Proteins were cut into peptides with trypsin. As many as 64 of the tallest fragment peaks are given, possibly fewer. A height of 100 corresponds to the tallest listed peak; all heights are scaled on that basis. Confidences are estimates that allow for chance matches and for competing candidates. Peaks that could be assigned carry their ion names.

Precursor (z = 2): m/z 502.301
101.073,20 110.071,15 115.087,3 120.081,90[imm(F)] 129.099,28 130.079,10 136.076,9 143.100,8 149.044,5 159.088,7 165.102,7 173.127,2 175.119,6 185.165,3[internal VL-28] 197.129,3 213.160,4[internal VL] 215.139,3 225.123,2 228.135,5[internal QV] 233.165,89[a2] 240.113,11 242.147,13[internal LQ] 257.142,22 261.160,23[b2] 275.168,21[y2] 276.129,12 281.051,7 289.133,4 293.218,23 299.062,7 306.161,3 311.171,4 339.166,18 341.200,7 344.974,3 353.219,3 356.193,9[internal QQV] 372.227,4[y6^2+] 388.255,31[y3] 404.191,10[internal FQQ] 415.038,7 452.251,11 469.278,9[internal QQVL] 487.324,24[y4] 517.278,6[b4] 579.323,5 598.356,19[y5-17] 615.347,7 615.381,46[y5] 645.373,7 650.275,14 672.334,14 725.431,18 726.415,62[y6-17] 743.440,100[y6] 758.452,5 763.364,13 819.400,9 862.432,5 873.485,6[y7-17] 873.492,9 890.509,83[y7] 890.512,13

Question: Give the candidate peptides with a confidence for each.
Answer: IFQQVLQK
Match probability: 0.99
Also possible: none found

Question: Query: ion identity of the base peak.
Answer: Assignment for m/z 743.440: y6, i.e. the last 6 residues (QQVLQK), charge 1+.

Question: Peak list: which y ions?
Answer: y2, y3, y4, y5, y6 and y7.